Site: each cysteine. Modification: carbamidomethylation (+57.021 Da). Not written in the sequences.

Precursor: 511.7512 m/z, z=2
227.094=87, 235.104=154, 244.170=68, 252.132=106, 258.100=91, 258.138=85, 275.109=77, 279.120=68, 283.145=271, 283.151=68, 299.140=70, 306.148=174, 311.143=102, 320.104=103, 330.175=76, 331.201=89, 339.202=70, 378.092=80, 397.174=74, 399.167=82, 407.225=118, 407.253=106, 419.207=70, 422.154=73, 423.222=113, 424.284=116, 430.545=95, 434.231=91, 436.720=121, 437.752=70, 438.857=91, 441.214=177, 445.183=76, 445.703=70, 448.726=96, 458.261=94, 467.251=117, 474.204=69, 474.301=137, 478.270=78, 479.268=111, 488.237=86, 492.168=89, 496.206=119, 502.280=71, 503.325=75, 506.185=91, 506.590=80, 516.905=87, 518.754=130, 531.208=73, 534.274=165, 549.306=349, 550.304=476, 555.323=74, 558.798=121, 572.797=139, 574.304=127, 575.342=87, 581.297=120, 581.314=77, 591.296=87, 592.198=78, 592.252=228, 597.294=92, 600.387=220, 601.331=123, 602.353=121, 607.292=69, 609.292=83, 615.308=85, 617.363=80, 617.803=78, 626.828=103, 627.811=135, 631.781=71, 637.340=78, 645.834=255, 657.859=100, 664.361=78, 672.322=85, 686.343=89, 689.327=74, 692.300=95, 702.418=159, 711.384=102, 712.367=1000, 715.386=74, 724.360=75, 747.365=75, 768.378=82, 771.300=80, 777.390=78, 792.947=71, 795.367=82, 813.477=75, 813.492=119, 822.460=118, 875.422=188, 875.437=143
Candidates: {"FYYAAYPK": "99%"}
Molecular formula: C53H67N9O12
Theoretical neutral mass: 1021.4909 Da
Intensity explained: 19%
Neutral mass: 1021.488 Da
Order taken from the database: P7-K8
Peak annotations:
* 244.170 = y(2) +PK
* 407.225 = y(3) +Y
* 478.270 = y(4) +A
* 549.306 = y(5) +A
* 712.367 = y(6) +Y
* 875.437 = y(7) +Y
* 311.143 = b(2) +FY
* 474.204 = b(3) +Y
* 283.145 = a(2)

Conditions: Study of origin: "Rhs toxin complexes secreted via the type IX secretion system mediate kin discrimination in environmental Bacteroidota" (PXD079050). Taxon: Chryseobacterium nematophagum. Sample details: material: culture supernatant (secreted proteins); time: overnight culture; extract: TCA precipitation. Peptides were produced with trypsin as the protease. Data acquired on timsTOF HT.